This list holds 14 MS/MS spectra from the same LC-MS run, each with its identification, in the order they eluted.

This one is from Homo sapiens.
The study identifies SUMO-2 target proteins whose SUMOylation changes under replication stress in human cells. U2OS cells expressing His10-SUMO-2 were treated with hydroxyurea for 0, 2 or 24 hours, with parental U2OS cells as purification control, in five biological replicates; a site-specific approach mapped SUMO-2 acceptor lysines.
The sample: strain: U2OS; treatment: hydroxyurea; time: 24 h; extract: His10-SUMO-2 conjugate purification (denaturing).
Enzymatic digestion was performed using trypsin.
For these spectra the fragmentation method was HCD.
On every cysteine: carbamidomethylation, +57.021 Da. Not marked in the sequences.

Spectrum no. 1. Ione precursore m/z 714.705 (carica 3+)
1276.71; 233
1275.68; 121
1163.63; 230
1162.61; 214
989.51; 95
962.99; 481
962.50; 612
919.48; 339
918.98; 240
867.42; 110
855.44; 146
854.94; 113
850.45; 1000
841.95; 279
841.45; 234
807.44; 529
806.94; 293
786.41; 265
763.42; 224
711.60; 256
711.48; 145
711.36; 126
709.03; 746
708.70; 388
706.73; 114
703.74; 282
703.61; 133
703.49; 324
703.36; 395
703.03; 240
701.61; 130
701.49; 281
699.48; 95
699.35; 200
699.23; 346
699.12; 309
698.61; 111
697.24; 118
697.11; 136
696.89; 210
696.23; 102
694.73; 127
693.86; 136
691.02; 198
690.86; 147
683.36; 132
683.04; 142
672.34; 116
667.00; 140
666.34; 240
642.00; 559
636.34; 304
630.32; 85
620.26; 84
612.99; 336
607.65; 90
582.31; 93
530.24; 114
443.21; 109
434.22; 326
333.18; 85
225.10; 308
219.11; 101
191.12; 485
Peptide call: AFSHSSHLIGHQRIHTGEK
Estimated confidence: almost certain
Also possible: none
Elemental formula: C93H144N32O27
Matched intensity: 52%
Protein match: Zinc finger protein with KRAB and SCAN domains 8 (ZKSCAN8, Q15776)
Residues the ladder does not order: A1-F2, H7-L8, G10-I14, G17-K19
Peak annotations: a2 (191.12) | b2 (219.11) | y3 (333.18) | y4 (434.22) | b4 (443.21) | b5 (530.24) | y16^3 (612.99) | y17^3 (642.00) | precursor-18^3 (708.70) | precursor-17^3 (709.03) | y13^2 (763.42) | b14^2 (786.41) | y14^2 (806.94) | y14^2 13C (807.44) | y15-18^2 (841.45) | y15-17^2 (841.95) | y15^2 (850.45) | b15^2 (854.94) | b15^2 13C (855.44) | b8 (867.42) | y16^2 (918.98) | y16^2 13C (919.48) | y17^2 (962.50) | b18-18^2 (989.51) | y10 (1162.61) | y11 (1275.68)

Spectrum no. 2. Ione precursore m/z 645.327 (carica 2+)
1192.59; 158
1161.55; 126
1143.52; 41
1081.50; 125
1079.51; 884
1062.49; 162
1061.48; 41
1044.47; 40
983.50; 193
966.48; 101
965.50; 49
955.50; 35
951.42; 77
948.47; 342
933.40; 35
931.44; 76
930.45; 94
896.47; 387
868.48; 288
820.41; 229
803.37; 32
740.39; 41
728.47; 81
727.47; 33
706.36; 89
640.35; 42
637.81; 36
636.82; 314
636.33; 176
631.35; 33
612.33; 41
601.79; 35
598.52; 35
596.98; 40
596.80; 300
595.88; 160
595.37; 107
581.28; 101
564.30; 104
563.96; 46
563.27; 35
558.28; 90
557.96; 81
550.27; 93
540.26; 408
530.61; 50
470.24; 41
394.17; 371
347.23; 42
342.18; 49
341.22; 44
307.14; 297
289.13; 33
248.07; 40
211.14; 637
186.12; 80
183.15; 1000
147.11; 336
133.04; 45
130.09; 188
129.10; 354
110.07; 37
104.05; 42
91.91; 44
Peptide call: PLMQNRGVSCK
Estimated confidence: almost certain
Also possible: none
Elemental formula: C52H92N18O16S2
Matched intensity: 81%
Protein match: Zinc finger MYM-type protein 3 (ZMYM3, Q14202)
Residues the ladder does not order: G7-V8
Peak annotations: M immonium (104.05) | y1-18 (129.10) | y1-17 (130.09) | C(cam) immonium (133.04) | y1 (147.11) | a2 (183.15) | b2 (211.14) | internal-SC (248.07) | y2-18 (289.13) | y2 (307.14) | b3 (342.18) | y3 (394.17) | b4 (470.24) | y9^2 (540.26) | y5 (550.27) | b10-18^2 (563.27) | y10^2 (596.80) | precursor-18^2 (636.33) | precursor-17^2 (636.82) | y6 (706.36) | b6 (740.39) | y7-17 (803.37) | y7 (820.41) | a8 (868.48) | b8 (896.47) | y8-18 (930.45) | y8-17 (931.44) | y8 (948.47) | b9-18 (965.50) | b9-17 (966.48) | b9 (983.50) | y9-17 (1062.49) | y9 (1079.51) | y10 (1192.59)

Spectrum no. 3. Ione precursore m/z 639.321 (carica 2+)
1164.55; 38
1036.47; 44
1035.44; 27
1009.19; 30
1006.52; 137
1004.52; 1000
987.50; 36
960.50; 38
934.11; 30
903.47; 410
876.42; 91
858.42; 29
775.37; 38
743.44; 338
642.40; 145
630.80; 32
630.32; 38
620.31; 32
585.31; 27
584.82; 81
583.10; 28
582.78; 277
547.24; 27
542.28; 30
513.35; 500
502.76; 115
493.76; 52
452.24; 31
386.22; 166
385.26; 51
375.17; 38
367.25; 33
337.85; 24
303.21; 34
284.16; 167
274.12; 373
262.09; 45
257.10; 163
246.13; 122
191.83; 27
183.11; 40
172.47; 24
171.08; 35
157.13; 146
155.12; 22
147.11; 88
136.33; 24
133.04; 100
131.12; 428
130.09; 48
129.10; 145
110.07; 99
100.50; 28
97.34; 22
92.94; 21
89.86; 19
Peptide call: LCTCTEPIRK
Estimated confidence: almost certain
Also possible: none
Elemental formula: C52H92N16O17S2
Matched intensity: 65%
Protein match: Probable helicase senataxin (SETX, Q7Z333)
Residues the ladder does not order: P7-I8
Peak annotations: y1-18 (129.10) | y1-17 (130.09) | C(cam) immonium (133.04) | y1 (147.11) | a2 (246.13) | internal-CT (262.09) | b2 (274.12) | y2 (303.21) | internal-PIR (367.25) | b3 (375.17) | y7^2 (452.24) | y8-18^2 (493.76) | y8^2 (502.76) | y4 (513.35) | y9^2 (582.78) | precursor-18^2 (630.32) | precursor-17^2 (630.80) | y5 (642.40) | y6 (743.44) | y7 (903.47) | y8-17 (987.50) | y8 (1004.52) | y9 (1164.55)

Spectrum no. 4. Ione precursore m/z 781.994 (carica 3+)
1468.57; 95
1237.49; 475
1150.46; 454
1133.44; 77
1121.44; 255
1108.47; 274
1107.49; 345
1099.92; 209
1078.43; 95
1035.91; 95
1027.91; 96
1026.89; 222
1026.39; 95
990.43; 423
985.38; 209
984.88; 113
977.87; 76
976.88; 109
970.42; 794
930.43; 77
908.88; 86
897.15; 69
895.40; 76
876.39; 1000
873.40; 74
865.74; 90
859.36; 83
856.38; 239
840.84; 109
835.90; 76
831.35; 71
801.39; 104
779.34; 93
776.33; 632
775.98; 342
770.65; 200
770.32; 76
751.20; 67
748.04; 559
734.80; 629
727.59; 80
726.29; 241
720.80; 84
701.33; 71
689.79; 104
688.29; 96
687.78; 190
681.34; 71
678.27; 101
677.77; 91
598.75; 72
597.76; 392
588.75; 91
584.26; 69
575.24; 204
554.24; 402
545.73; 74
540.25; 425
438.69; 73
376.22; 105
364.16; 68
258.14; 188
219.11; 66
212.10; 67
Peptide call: GNYSRFMNHSCNPNCETQK
Estimated confidence: highly likely
Also possible: none
Elemental formula: C94H142N32O33S3
Matched intensity: 67%
Protein match: Histone-lysine N-methyltransferase NSD3 (NSD3, Q9BZ95)
Residues the ladder does not order: G1-M7, N14-E16, T17-K19
Peak annotations: internal-NP (212.10) | y2-17 (258.14) | y3 (376.22) | y7^2 (438.69) | b9-17^2 (545.73) | b9^2 (554.24) | b10-18^2 (588.75) | b10^2 (597.76) | b11^2 (677.77) | b11^2 13C (678.27) | y11^2 (687.78) | b12-17^2 (726.29) | b12^2 (734.80) | precursor-18^3 (775.98) | precursor-17^3 (776.33) | y6 (779.34) | b14-18^2 (831.35) | b7 (856.38) | y7-17 (859.36) | y7 (876.39) | b8 (970.42) | b16^2 (984.88) | b16^2 13C (985.38) | y8 (990.43) | b17-18^2 (1026.39) | b17-17^2 (1026.89) | y17-17^2 (1078.43) | b9 (1107.49) | y9-17 (1133.44) | y9 (1150.46) | y10 (1237.49) | b12 (1468.57)

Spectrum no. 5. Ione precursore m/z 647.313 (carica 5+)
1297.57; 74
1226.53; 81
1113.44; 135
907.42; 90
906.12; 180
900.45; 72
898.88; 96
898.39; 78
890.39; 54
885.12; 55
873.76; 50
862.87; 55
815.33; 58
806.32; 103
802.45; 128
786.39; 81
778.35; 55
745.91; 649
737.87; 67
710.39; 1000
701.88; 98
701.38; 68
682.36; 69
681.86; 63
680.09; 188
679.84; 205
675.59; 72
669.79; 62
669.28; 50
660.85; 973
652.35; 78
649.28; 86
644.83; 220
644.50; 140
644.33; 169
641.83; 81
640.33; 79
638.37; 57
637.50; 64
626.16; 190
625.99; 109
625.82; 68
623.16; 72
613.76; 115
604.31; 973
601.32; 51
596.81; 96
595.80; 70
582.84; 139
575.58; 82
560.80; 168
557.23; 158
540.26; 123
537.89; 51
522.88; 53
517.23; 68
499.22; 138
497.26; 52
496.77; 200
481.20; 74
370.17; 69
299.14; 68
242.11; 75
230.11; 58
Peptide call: GATSAEPGSSNHTNM[+15.9949]GNLAVLSQGNTSSSRRK
Estimated confidence: highly likely
Also possible: none
Elemental formula: C127H214N46O51S
Matched intensity: 58%
Protein match: Zinc finger protein 281 (ZNF281, Q9Y2X9)
Residues the ladder does not order: G1-T3, S4-E6, G8-N17, G24-K32
Peak annotations: b3 (230.11) | internal-PGS (242.11) | b4-18 (299.14) | b5-18 (370.17) | y9^2 (496.77) | b6-18 (499.22) | b6 (517.23) | y10^2 (560.80) | y11-17^2 (595.80) | y11^2 (604.31) | y12^2 (660.85) | y13-18^2 (701.38) | y13-17^2 (701.88) | y13^2 (710.39) | y14^2 (745.91) | y15^2 (802.45) | b17-18^2 (806.32) | b17^2 (815.33) | b18-18^2 (862.87) | y25^3 (873.76) | b19-18^2 (898.39) | b19-17^2 (898.88) | y26^3 (906.12)

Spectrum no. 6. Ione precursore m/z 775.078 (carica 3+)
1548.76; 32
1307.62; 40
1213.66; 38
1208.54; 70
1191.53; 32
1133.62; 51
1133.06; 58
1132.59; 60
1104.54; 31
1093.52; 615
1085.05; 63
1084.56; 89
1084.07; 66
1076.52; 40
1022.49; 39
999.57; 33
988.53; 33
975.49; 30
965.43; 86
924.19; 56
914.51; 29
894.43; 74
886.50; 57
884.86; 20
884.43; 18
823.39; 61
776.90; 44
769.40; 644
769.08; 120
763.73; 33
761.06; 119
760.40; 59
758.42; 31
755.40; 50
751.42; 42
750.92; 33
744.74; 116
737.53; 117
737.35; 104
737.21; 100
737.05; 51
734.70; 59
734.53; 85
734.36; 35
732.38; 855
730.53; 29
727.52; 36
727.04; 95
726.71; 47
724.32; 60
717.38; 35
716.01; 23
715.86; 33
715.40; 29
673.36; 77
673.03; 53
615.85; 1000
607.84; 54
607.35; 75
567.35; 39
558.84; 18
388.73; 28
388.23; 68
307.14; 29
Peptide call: RLSVYRQIVDAQAVCTRCK
Estimated confidence: almost certain
Also possible: none
Elemental formula: C97H167N33O29S2
Matched intensity: 53%
Protein match: Protein PML (PML, P29590)
Residues the ladder does not order: L2-R6, Q7-I8, C15-R17, C18-K19
Peak annotations: y2 (307.14) | b6^2 (388.23) | b10-17^2 (607.35) | b10^2 (615.85) | b12^2 (715.40) | y5 (724.32) | b13^2 (750.92) | b13^2 13C (751.42) | b6-17 (758.42) | precursor-18^3 (769.08) | precursor-17^3 (769.40) | y6 (823.39) | b7-17 (886.50) | y7 (894.43) | y16-17^2 (975.49) | b8-17 (999.57) | y8 (1022.49) | y9-17 (1076.52) | y18^2 (1084.07) | y9 (1093.52) | y10-17 (1191.53) | y10 (1208.54) | b10-17 (1213.66) | y11 (1307.62) | y13 (1548.76)

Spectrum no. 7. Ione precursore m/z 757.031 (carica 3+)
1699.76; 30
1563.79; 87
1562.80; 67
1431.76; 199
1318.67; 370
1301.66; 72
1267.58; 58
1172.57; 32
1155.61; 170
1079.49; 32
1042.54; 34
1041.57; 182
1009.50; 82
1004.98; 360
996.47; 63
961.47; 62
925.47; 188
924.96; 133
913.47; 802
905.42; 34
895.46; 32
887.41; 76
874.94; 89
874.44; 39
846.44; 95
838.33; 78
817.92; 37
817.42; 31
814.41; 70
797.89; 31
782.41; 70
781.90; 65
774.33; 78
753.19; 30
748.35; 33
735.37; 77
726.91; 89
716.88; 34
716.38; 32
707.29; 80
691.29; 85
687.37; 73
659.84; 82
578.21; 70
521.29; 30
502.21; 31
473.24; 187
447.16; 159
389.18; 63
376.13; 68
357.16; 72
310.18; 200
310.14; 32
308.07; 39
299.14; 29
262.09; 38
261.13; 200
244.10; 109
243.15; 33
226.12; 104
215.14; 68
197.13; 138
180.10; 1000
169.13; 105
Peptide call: LM[+15.9949]CTNAMIYNKPETIYYK
Estimated confidence: almost certain
Also possible: none
Elemental formula: C101H157N23O30S3
Matched intensity: 65%
Protein match: Bromodomain-containing protein 7 (BRD7, Q9NPI1)
Residues the ladder does not order: L1-M2, P12-E13, T14-I15, Y17-K18
Peak annotations: b2-64 (197.13) | internal-TI (215.14) | internal-NK (243.15) | b2 (261.13) | internal-CT (262.09) | internal-M[+15.9949]C (308.07) | y2 (310.18) | b3-64 (357.16) | internal-CTN (376.13) | internal-CTNA (447.16) | y3 (473.24) | y8^2 (521.29) | y10^2 (659.84) | y5 (687.37) | b6 (707.29) | y11^2 (716.38) | y11^2 13C (716.88) | b7-64 (774.33) | y12^2 (781.90) | y12^2 13C (782.41) | y13^2 (817.42) | y13^2 13C (817.92) | b7 (838.33) | y14^2 (874.44) | b8-64 (887.41) | y7-18 (895.46) | y7 (913.47) | y15^2 (924.96) | y15^2 13C (925.47) | y16-17^2 (996.47) | y16^2 (1004.98) | y8 (1041.57) | y9 (1155.61) | y10-17 (1301.66) | y10 (1318.67) | y11 (1431.76) | y12 (1562.80) | y12 13C (1563.79)

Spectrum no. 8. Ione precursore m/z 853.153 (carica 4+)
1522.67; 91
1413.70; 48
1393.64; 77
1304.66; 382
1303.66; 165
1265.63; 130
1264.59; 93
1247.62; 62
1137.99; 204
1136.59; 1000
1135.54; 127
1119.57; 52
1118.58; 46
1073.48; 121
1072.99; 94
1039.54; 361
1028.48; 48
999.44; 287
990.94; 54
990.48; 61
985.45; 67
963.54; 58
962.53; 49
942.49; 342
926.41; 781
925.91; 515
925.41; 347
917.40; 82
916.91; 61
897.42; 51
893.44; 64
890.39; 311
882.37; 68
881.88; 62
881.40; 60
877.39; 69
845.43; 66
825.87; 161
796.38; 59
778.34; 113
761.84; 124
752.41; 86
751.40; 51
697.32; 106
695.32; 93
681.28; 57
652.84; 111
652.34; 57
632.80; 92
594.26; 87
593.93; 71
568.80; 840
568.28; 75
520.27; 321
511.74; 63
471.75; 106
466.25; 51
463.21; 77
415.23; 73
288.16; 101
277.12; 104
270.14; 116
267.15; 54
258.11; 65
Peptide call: RTAHNDTEPIEEEQEAFFEPPPGQGEDVLK
Estimated confidence: almost certain
Also possible: none
Elemental formula: C148H221N39O54
Matched intensity: 77%
Protein match: Zinc finger protein 143 (ZNF143, P52747)
Residues the ladder does not order: R1-H4, N5-D6, G23-K30
Peak annotations: internal-EQ (258.11) | internal-FE (277.12) | b8^2 (463.21) | b4 (466.25) | y9^2 (471.75) | b9^2 (511.74) | y10^2 (520.27) | b10^2 (568.28) | y11^2 (568.80) | b15^3 (593.93) | b15^3 13C (594.26) | b11^2 (632.80) | b6 (695.32) | b12^2 (697.32) | b13^2 (761.84) | b7 (796.38) | b14^2 (825.87) | y8 (845.43) | b15-18^2 (881.40) | b15-17^2 (881.88) | b15^2 (890.39) | a8 (897.42) | b16-18^2 (916.91) | b8 (925.41) | b16^2 (925.91) | b16^2 13C (926.41) | y9 (942.49) | b17-17^2 (990.94) | b17^2 (999.44) | y10 (1039.54) | b18^2 (1072.99) | y11-18 (1118.58) | y11-17 (1119.57) | b10 (1135.54) | y11 (1136.59) | y12-18 (1247.62) | b11 (1264.59) | y12 (1265.63) | b12 (1393.64) | b13 (1522.67)

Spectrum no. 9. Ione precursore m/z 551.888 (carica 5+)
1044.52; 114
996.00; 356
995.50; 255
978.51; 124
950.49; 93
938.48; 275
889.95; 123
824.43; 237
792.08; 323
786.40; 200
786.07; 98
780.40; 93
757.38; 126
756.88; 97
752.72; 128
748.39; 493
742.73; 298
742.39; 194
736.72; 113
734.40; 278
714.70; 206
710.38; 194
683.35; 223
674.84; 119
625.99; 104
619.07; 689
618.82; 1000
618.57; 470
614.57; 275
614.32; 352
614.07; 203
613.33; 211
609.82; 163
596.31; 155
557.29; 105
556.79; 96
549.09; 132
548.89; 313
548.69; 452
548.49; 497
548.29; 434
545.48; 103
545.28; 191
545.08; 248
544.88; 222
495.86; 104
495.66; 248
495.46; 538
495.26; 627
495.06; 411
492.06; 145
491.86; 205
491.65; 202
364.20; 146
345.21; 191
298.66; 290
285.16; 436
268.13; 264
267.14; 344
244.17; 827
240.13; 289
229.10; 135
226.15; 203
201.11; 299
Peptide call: QGVPMNSLRFLFEGQRIADNHTPK
Estimated confidence: highly likely
Also possible: none
Elemental formula: C121H191N37O35S
Matched intensity: 60%
Protein match: Small ubiquitin-related modifier 1 (SUMO1, P63165)
Residues the ladder does not order: Q1-V3, S7-L11, G14-D19, N20-H21, P23-K24
Peak annotations: internal-PM-28 (201.11) | y2-18 (226.15) | internal-PM (229.10) | y2 (244.17) | b3-18 (267.14) | b3-17 (268.13) | b3 (285.16) | y5^2 (298.66) | y3 (345.21) | b4-18 (364.20) | y21^5 (495.06) | y21^5 13C (495.26) | y21^5 13C2 (495.46) | y21^5 13C3 (495.66) | precursor-18^5 (548.29) | precursor-17^5 (548.49) | precursor-17^5 13C (548.69) | precursor-17^5 13C2 (548.89) | precursor-17^5 13C3 (549.09) | b10-18^2 (556.79) | b10-18^2 13C (557.29) | y5 (596.31) | y11-18^2 (609.82) | b11-18^2 (613.33) | y11^2 (618.82) | y12^2 (683.35) | y18^3 (710.38) | y19^3 (748.39) | y13^2 (756.88) | y13^2 13C (757.38) | y20^3 (792.08) | y21^3 (824.43)

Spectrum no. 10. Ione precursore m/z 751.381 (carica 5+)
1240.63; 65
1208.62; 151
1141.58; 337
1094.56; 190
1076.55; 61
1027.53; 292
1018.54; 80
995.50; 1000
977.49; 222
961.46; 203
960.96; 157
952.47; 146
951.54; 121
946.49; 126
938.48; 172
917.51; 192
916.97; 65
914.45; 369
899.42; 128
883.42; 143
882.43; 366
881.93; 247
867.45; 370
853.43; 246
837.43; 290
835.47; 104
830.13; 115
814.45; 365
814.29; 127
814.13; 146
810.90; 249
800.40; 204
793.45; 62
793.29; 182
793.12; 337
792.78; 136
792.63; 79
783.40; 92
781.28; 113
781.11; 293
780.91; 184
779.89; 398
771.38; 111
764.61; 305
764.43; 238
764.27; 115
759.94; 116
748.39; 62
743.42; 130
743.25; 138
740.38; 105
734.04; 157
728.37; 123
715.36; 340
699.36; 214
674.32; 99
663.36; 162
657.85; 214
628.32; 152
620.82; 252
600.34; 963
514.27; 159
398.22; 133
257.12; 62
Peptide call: LFHTLTVEASTHPDALVGTGFEDDPQAVLQTMRR
Estimated confidence: highly likely
Also possible: none
Elemental formula: C164H258N46O53S
Matched intensity: 38%
Protein match: Sulfhydryl oxidase 2 (QSOX2, Q6ZRP7)
Residues the ladder does not order: L1-H3, T4-A9, S10-H12, P13-A15, G18-T19, P25-M32
Peak annotations: b3 (398.22) | y10^2 (600.34) | y11^2 (657.85) | y12^2 (715.36) | y13-17^2 (771.38) | y13^2 (779.89) | b15^2 (810.90) | y14^2 (853.43) | b16^2 (867.45) | y15^2 (881.93) | y15^2 13C (882.43) | y25^3 (914.45) | b17^2 (916.97) | y17-17^2 (952.47) | y17^2 (960.96) | y17^2 13C (961.46) | b32^3 (1141.58) | y22^2 (1208.62)

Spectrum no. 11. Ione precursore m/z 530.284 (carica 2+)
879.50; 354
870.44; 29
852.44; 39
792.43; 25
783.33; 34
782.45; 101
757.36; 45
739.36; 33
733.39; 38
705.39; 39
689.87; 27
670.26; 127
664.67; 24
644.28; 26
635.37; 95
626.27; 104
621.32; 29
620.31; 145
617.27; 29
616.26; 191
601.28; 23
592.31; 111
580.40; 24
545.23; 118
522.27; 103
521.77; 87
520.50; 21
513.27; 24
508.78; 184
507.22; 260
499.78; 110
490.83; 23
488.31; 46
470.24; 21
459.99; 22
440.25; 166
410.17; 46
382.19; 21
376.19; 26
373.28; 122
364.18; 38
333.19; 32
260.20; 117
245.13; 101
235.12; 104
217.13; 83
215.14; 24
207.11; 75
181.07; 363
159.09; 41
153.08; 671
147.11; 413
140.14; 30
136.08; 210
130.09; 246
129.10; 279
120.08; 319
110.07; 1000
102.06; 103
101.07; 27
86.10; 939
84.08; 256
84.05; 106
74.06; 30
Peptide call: [+43.0058]-HPFFDLLK
Estimated confidence: almost certain
Also possible: none
Elemental formula: C52H74N12O12
Matched intensity: 73%
Residues the ladder does not order: none
Peak annotations: K-17 immonium (84.08) | L/I immonium (86.10) | H immonium (110.07) | F immonium (120.08) | y1-18 (129.10) | y1-17 (130.09) | y1 (147.11) | a1 (153.08) | b1 (181.07) | internal-PF-28 (217.13) | internal-PF (245.13) | y2 (260.20) | y3 (373.28) | internal-FDL (376.19) | internal-FFD (410.17) | y7^2 (440.25) | y4 (488.31) | internal-PFFD (507.22) | precursor-17^2 (521.77) | precursor-17^2 13C (522.27) | internal-PFFDL (620.31) | y5 (635.37) | internal-PFFDLL (733.39) | y6 (782.45) | y7 (879.50)

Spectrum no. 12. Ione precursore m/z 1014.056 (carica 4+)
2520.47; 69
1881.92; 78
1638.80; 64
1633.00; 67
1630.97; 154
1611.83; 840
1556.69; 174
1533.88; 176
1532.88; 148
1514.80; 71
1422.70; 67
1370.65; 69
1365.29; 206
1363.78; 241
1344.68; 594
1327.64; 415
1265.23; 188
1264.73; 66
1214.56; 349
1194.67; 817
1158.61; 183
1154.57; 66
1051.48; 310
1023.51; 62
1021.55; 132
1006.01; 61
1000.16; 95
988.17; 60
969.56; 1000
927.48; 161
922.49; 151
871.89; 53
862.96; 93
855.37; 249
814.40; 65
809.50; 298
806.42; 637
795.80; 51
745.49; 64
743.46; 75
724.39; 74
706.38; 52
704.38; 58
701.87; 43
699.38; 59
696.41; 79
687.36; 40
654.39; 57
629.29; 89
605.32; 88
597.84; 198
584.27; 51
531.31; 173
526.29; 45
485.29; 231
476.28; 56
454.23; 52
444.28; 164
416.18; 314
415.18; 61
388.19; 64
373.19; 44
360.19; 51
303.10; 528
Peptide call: VEGEVDPEPVYIPTPSVIEPM[+15.9949]KPLLLPQPEVLSPTVK
Estimated confidence: highly likely
Also possible: none
Elemental formula: C187H302N40O57S
Matched intensity: 46%
Protein match: MAX gene-associated protein (MGA, Q8IWI9)
Residues the ladder does not order: V1-E4, V5-D6, P7-E8, P9-V10, P13-T14, P15-K22, P23-L25, P27-Q28, P29-E30, V31-L32, P34-K37
Peak annotations: internal-PVY (360.19) | internal-PM[+15.9949]K (373.19) | b4 (415.18) | y4 (444.28) | internal-QPEV (454.23) | y9-18^2 (476.28) | y9^2 (485.29) | internal-PSVIE (526.29) | y5 (531.31) | y11^2 (597.84) | b6 (629.29) | y12^2 (654.39) | internal-PM[+15.9949]KPLL (696.41) | internal-PEPVYI (699.38) | y7 (743.46) | b8 (855.37) | y9 (969.56) | b10 (1051.48) | y11 (1194.67) | b11 (1214.56) | y23^2 (1264.73) | y23^2 13C (1265.23) | b12 (1327.64) | y25^2 (1363.78) | y15 (1630.97)

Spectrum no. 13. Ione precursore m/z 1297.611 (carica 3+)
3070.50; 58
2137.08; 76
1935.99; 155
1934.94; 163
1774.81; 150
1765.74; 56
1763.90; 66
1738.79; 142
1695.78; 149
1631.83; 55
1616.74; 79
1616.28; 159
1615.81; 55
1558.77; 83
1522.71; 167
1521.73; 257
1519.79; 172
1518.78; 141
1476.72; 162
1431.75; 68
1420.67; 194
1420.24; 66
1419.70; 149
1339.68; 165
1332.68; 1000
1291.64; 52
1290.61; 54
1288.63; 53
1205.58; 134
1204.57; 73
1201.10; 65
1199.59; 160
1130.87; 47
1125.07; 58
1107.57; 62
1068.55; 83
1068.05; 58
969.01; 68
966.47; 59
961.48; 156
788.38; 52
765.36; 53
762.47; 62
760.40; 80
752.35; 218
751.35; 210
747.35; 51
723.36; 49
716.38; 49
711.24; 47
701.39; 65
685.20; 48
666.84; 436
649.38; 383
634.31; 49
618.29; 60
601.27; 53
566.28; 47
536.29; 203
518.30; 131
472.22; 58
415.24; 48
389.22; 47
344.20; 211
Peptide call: MVIASCDYNCSNEVLSITAMLSVPQCFVRPTEAK
Estimated confidence: highly likely
Also possible: none
Elemental formula: C165H268N44O54S5
Matched intensity: 33%
Protein match: ATP-dependent RNA helicase DHX15 (DHX15, O43143)
Residues the ladder does not order: M1-I3, S5-L15, S16-I17, T18-M20, P24-Q25, C26-V28, R29-K34
Peak annotations: b3 (344.20) | b4 (415.24) | y11^2 (666.84) | y6 (701.39) | y12^2 (716.38) | internal-PQCFVR (788.38) | y19^2 (1068.05) | y19^2 13C (1068.55) | y9 (1107.57) | y11 (1332.68) | y12 (1431.75) | y13 (1518.78) | y14 (1631.83) | y30^2 (1738.79) | y17 (1934.94)

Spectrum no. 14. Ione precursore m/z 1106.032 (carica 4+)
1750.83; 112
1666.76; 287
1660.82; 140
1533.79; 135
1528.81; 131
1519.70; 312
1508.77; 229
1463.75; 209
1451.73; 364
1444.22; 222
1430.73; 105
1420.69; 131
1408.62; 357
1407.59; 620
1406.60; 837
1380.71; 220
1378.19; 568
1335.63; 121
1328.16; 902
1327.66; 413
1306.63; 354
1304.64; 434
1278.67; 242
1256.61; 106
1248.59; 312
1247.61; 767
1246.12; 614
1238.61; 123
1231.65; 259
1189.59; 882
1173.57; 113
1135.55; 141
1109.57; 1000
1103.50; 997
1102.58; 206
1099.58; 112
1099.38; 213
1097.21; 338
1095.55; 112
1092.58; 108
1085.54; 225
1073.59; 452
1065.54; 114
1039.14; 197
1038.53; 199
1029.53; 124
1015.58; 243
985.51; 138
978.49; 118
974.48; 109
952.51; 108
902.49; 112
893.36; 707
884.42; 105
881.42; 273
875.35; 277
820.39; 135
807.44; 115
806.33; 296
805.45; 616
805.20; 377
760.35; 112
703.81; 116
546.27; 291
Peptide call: [+43.0058]-YYGHGANSPISTDLFTYLCPALLYQIDSRLCIEHFDK
Estimated confidence: highly likely
Also possible: none
Elemental formula: C200H294N50O60S2
Matched intensity: 50%
Protein match: Zinc transporter ZIP10 (SLC39A10, Q9ULF5)
Residues the ladder does not order: Y1-N7, P9-I10, S11-D13, P20-Y24, Q25-D27, S28-E33, H34-K37
Peak annotations: y4 (546.27) | b13^2 (703.81) | b14^2 (760.35) | b7 (806.33) | b8-18 (875.35) | b16^2 (884.42) | b8 (893.36) | b10 (1103.50) | y18^2 (1109.57) | y19^2 (1189.59) | y20^2 (1246.12) | y10 (1304.64) | y21^2 (1327.66) | y21^2 13C (1328.16) | y22^2 (1378.19) | b13 (1406.60) | y23^2 (1451.73) | b14 (1519.70) | y13 (1660.82) | b15 (1666.76)